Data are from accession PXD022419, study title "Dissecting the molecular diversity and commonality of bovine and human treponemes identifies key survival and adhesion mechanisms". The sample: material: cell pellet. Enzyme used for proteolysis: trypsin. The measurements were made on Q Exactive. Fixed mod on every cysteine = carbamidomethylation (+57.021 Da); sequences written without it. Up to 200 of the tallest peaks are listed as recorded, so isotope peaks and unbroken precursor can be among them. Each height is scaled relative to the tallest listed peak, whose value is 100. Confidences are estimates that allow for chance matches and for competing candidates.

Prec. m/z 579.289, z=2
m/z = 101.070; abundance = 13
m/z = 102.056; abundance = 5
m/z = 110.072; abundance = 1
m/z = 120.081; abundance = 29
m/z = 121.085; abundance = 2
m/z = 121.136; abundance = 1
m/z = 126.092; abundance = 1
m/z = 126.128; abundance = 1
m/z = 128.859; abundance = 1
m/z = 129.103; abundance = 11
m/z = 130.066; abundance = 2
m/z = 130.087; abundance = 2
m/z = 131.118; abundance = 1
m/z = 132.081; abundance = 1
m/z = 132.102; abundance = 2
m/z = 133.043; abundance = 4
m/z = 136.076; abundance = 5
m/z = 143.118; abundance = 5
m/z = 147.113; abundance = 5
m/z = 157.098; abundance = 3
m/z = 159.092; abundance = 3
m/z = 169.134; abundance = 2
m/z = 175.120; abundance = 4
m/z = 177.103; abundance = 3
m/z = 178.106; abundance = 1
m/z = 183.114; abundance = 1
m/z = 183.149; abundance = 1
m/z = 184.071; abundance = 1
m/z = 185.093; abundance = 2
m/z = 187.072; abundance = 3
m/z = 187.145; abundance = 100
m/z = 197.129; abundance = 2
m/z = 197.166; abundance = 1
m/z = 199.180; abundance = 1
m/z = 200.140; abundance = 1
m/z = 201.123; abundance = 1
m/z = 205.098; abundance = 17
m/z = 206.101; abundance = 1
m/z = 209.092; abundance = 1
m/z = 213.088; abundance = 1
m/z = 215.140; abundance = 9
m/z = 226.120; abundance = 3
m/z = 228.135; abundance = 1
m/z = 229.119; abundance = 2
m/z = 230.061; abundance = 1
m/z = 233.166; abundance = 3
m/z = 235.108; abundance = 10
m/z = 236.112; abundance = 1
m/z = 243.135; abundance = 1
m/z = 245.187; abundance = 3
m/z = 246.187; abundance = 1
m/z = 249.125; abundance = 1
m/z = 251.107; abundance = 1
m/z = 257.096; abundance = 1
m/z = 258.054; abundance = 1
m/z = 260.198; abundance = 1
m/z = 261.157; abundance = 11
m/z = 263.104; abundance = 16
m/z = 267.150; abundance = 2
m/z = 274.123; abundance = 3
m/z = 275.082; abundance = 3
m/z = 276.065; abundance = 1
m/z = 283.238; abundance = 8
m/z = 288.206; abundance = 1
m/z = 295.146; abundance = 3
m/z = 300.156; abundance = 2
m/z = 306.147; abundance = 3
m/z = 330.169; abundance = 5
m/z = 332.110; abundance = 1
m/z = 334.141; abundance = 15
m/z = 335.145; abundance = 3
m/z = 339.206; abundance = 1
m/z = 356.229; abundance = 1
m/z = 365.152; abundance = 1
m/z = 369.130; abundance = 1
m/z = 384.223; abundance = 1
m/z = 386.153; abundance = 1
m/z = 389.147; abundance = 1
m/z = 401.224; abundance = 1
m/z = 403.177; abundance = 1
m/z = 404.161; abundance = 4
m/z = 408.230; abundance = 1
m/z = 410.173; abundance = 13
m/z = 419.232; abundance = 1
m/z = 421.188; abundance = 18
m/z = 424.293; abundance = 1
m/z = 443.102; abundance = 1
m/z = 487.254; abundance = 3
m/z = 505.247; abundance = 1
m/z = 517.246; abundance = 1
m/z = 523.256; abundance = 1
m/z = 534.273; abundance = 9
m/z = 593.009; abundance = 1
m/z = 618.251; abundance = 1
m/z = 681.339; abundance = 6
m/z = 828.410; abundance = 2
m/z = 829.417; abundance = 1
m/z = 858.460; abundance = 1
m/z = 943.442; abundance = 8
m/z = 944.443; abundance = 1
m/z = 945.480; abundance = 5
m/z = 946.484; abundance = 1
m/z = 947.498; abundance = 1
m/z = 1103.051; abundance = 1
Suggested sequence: TIDFFLCNK (almost certain)
PTMs: only the fixed ones
Share of listed intensity explained: 65%
Backbone bonds with an ion: 7 of 8
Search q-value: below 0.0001
Protein: Desulfoferrodoxin (dfx, A0A0B7GX85)
Peak assignments:
147.113  y1+
261.157  y2+
421.188  y3+
534.273  y4+
681.339  y5+
828.410  y6+
943.442  y7+
215.140  b2+
330.169  b3+
129.103  y1-H2O+
130.087  y1-NH3+
403.177  y3-H2O+
404.161  y3-NH3+
517.246  y4-NH3+
197.129  b2-H2O+
187.145  a2+
201.123  internal ID-CO
229.119  internal ID
235.108  internal DF-CO
263.104  internal DF
267.150  internal FF-CO
274.123  internal LC
275.082  internal CN
295.146  internal FF
408.230  internal FFL
410.173  internal DFF
523.256  internal IDFF
120.081  imm F
133.043  imm C(cam)
121.085  imm F 13C
236.112  internal DF-CO 13C
829.417  y6+ 13C
944.443  y7+ 13C